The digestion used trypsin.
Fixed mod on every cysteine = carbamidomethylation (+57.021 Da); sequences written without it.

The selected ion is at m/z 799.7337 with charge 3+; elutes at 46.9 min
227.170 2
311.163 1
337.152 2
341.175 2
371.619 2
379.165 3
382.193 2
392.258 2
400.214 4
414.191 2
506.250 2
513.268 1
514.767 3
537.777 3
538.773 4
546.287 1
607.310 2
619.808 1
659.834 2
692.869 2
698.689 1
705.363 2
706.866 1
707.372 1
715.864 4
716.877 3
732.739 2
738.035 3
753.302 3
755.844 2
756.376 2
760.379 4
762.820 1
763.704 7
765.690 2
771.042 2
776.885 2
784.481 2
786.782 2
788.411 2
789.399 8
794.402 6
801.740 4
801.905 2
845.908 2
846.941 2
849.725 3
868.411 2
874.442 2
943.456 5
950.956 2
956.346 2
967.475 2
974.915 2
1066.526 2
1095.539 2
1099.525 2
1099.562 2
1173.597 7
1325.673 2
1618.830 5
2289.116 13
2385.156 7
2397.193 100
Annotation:
- 967.475: y8
- 1325.673: y12
- 788.411: y14 2+ +LH
- 845.908: y15 2+ +D
- 874.442: y16 2+ +G
- 1099.562: y20 2+
- 400.214: b4
- 707.372: b7 +IHG
- 1173.597: b11
- 715.864: b14 2+ +GSI
- 789.399: b15 2+ +F
- 607.310: b12-NH3 2+
- 706.866: b14-H2O 2+
- 1066.526: b20-H2O 2+
- 2397.193: prec
Candidate: AQSLIHGDLHTGSIFINEESTK [90%]
PTMs: none
Mass error: -7.5 ppm
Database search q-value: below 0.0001
Precursor neutral mass: 2396.179 Da
Order taken from the database: A1-Q2, S3-L4, I5-H6, L9-H10, G12-I14, I16-K22